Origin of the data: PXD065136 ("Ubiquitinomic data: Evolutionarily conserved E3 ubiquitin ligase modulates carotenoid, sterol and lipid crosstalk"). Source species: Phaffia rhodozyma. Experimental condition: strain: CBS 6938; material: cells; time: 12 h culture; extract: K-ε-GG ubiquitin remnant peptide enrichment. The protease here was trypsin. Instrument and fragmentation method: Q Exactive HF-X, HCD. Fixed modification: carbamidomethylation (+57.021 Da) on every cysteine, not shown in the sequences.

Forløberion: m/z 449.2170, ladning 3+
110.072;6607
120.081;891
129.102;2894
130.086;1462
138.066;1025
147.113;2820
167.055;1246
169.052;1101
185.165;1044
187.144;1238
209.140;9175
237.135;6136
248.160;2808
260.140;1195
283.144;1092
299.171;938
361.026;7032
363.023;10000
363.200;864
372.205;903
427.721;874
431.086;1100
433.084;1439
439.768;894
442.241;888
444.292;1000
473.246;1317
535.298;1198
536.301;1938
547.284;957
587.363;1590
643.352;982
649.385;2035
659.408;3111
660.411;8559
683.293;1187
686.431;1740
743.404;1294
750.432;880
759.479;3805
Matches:
1) TWGEEPVEDRK (confidence 0.90)
Modifications: none
Calculated monoisotopic mass: 1344.6310 Da
Intensity explained: 14%
Bonds covered: 3 of 10
Source protein: KRR1-interacting protein involved in 40S ribosome biogenesis (A0A0F7SED8)
Residues: 656-666
Organism: Phaffia rhodozyma
Measured neutral mass: 1344.629 Da
Identified fragments: 129.102 (y1-H2O); 130.086 (y1-NH3); 147.113 (y1); 260.140 (a2); 363.200 (y6-H2O^2); 372.205 (y6^2); 427.721 (y7-H2O^2); 547.284 (y4); 743.404 (y6)